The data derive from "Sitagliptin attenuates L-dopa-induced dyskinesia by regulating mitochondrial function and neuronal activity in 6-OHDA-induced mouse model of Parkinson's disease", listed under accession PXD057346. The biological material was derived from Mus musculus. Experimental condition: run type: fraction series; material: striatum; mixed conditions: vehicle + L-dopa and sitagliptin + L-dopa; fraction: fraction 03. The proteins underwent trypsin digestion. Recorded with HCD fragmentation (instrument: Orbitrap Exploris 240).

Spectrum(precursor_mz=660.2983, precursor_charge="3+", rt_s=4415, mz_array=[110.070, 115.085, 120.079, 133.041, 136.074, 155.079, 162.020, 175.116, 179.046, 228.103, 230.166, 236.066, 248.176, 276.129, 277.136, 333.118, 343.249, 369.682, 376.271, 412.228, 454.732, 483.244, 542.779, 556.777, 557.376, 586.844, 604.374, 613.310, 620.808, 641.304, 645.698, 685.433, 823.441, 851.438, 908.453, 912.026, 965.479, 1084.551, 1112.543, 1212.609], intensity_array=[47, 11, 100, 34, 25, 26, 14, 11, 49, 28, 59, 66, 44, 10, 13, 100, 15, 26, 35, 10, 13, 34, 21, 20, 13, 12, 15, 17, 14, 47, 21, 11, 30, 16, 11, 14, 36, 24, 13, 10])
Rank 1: HRFAEPIGGFQC[Carbamidomethyl]VFPGC[Carbamidomethyl]
Posterior probability: 99%
Chemical formula: C89H127N25O23S2 | Theoretical neutral mass: 1977.8978 Da | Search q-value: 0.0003 | From protein: Protein phosphatase methylesterase 1 (Ppme1, Q8BVQ5) | Species: Mus musculus | Residues whose order the peaks leave open: H1-E5, C12-F14
Peak annotations: {"y3+": 333.12, "immonium F": 120.08, "y2+": 236.07, "y1+": 179.05, "b5+": 641.30, "immonium H": 110.07, "b9+": 965.48, "b9++": 483.24, "immonium C(cam)": 133.04, "a7+": 823.44, "b6++": 369.68, "int(PG)": 155.08, "a10+": 1084.55, "b10++": 556.78, "a5+": 613.31, "b7+": 851.44, "b11++": 620.81, "b10+": 1112.54, "b8++": 454.73, "b2-NH3+": 277.14, "b8+": 908.45, "int(FQ)": 276.13}